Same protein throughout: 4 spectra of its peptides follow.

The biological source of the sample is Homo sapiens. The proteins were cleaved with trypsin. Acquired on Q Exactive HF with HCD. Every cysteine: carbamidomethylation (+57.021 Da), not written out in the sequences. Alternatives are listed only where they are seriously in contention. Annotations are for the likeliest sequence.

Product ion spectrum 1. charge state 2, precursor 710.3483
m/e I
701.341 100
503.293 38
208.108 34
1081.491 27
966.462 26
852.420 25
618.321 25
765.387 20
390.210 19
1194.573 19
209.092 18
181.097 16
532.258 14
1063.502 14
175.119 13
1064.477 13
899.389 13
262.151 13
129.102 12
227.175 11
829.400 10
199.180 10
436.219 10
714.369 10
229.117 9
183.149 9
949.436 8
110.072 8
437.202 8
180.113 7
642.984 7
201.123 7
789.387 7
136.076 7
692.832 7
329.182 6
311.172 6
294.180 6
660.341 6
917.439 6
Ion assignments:
175.119 y1
201.123 int(ID-CO)
208.108 b2-H2O
209.092 b2-NH3
229.117 int(ID)
262.151 y2
311.172 int(IQS-H2O)
329.182 int(IQS)
390.210 y3
436.219 b4-H2O
437.202 b4-NH3
503.293 y4
618.321 y5
701.341 p-H2O 2+
765.387 y6
852.420 y7
899.389 b8-H2O
949.436 y8-NH3
966.462 y8
1081.491 y9
1194.573 y10
Match: QPIDNSFDIQSR
Chance of being right: 99%

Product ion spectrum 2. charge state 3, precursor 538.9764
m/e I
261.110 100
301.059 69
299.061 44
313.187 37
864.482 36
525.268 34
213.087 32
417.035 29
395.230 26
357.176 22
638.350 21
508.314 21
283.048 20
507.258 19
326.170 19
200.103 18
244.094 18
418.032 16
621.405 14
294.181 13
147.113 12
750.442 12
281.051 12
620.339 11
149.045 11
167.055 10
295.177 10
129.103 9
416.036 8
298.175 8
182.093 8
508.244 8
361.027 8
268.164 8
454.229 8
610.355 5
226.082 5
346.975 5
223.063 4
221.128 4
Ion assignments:
129.103 y1-H2O
147.113 y1
182.093 b2-H2O
200.103 b2
294.181 y2
295.177 b3-H2O
313.187 b3
326.170 int(IPD)
357.176 int(INE)
395.230 y3
507.258 b5-H2O
508.244 b5-NH3
508.314 y4
525.268 b5
610.355 a6
620.339 b6-H2O
621.405 y5
638.350 b6
750.442 y6
864.482 y7
Match: QAIPDIINEILTFK
Chance of being right: 99%

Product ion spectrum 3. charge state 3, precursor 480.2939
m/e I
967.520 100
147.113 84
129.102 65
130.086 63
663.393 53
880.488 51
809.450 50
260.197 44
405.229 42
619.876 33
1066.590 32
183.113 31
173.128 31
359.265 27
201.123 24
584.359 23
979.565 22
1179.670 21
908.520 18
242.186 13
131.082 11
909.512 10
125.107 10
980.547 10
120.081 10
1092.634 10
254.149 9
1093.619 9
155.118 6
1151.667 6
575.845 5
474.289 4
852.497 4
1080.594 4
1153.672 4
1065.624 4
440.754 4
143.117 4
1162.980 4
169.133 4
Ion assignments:
129.102 y1-H2O
130.086 y1-NH3
147.113 y1
173.128 a2
183.113 b2-H2O
201.123 b2
242.186 y2-H2O
254.149 b3-H2O
260.197 y2
359.265 y3
474.289 y4
575.845 y10-NH3 2+
584.359 y10 2+
619.876 y11 2+
663.393 y12 2+
852.497 b8
1080.594 b10
1179.670 b11
Match: LSAPVRDLLDVLK
Chance of being right: 99%

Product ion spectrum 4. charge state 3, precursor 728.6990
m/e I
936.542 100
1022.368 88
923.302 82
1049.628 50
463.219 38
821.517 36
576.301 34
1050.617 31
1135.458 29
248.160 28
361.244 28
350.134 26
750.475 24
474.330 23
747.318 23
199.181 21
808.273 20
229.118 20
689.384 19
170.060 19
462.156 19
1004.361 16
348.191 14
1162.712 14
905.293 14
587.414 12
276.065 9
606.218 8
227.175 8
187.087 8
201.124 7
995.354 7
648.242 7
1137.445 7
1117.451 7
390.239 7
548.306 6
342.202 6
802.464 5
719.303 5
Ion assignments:
199.181 int(LI-CO)
201.124 int(ID-CO)
227.175 int(LI)
229.118 int(ID)
248.160 y2
276.065 b2
342.202 int(LID)
348.191 int(AYL)
350.134 int(DAY)
361.244 y3
390.239 int(YLL)
462.156 b8 2+
463.219 int(IDAY)
474.330 y4
587.414 y5
606.218 b5
750.475 y6
808.273 b7
821.517 y7
905.293 b8-H2O
923.302 b8
936.542 y8
1004.361 b9-H2O
1022.368 b9
1049.628 y9
1117.451 b10-H2O
1135.458 b10
1162.712 y10
Match: DCSKDSDDVLIDAYLLLTK
Chance of being right: 99%

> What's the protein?
Mitogen-activated protein kinase kinase kinase 4 (MAP3K4, Q9Y6R4).